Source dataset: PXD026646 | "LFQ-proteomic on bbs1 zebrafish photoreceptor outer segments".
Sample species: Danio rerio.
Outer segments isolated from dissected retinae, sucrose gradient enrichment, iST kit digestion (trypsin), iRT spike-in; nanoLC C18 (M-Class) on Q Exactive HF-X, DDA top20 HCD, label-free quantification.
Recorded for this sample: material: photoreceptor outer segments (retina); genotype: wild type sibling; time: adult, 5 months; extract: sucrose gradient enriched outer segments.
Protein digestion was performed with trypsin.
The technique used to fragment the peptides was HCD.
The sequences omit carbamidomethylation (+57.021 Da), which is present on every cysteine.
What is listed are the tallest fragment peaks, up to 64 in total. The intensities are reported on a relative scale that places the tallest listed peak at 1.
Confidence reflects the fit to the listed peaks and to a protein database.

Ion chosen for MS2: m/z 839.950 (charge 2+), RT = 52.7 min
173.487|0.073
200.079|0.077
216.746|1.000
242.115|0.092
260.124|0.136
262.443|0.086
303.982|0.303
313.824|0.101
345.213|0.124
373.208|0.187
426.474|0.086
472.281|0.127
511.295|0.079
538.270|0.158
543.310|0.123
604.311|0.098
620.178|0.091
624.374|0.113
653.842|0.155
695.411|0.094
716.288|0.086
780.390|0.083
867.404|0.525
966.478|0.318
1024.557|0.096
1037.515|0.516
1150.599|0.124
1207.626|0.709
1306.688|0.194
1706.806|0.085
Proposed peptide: TTGLVGLAVSQNPHER
How sure: secure, 99%
Could also be: none close
Modified residues: none; Calculated mass: 1677.8798 Da; Matched intensity: 63%; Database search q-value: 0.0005; Taxon: Danio rerio
Annotated peaks: 538.270 [y4+] | 780.390 [y6+] | 867.404 [y7+] | 966.478 [y8+] | 1037.515 [y9+] | 1150.599 [y10+] | 1207.626 [y11+] | 604.311 [y11++] | 1306.688 [y12+] | 653.842 [y12++] | 260.124 [b3+] | 373.208 [b4+] | 472.281 [b5+] | 242.115 [b3-H2O+] | 511.295 [b6-H2O+] | 624.374 [b7-H2O+] | 695.411 [b8-H2O+] | 345.213 [a4+]